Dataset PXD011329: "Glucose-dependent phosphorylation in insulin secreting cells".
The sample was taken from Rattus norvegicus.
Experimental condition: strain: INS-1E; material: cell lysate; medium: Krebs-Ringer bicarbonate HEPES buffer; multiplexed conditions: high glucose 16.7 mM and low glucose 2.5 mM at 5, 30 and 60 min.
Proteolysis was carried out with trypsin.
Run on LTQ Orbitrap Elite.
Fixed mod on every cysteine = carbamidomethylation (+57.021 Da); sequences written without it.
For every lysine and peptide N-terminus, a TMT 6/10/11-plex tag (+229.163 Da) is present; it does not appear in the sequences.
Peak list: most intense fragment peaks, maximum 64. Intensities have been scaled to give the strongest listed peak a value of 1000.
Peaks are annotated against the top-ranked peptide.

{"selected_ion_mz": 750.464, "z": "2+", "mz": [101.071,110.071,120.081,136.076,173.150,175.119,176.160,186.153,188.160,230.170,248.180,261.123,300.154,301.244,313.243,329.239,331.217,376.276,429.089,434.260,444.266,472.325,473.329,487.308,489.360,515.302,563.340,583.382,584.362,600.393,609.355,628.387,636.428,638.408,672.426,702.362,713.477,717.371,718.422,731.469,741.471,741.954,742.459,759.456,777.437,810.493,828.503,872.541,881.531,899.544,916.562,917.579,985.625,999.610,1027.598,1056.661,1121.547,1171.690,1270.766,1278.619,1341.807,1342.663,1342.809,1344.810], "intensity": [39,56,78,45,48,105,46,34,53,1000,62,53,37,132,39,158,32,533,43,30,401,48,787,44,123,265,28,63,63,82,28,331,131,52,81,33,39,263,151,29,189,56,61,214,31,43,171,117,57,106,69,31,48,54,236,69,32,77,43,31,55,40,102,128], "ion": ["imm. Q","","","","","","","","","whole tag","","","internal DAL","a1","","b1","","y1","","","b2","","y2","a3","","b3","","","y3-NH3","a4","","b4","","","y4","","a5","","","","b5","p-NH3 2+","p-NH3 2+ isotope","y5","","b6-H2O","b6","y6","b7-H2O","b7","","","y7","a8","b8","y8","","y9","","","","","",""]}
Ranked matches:
#1 VDALLSAQPK - 0.99
Molecular formula: C62[13C]8H120N14[15N]2O19; Bonds covered: 9 of 9; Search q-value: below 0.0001; Neutral mass: 1498.913 Da